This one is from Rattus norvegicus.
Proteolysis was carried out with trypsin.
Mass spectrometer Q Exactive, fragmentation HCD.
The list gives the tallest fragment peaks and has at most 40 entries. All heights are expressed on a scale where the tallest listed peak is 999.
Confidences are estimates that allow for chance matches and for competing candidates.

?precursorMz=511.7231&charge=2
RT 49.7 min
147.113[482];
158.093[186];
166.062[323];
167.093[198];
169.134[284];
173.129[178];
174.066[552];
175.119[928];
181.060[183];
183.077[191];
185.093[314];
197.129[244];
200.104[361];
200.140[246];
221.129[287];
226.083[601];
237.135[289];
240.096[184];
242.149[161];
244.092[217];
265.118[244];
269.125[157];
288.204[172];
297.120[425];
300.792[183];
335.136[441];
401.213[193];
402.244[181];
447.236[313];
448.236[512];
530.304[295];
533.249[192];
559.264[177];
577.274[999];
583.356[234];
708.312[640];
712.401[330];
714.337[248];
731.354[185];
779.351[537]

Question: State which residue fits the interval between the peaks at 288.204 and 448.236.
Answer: A difference of 160.032 is observed; it matches cysteine (C) with carbamidomethylation, residue mass 160.031.

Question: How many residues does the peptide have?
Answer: The peptide is 8 residues long.

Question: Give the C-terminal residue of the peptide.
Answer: Arginine (R)

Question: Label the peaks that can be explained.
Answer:
158.09 → y1-NH3
175.12 → y1
226.08 → b2-H2O
244.09 → b2
288.20 → y2
297.12 → b3-H2O
448.24 → y3
559.26 → y4-H2O
577.27 → y4
708.31 → y5
779.35 → y6

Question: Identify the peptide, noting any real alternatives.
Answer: ENAMEC(+57.02)LR
Assignment confidence: 0.99
Not ruled out: -

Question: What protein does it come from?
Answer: Albumin superfamily member 1 (Albfm1, F7FAY5), residues 199 to 206.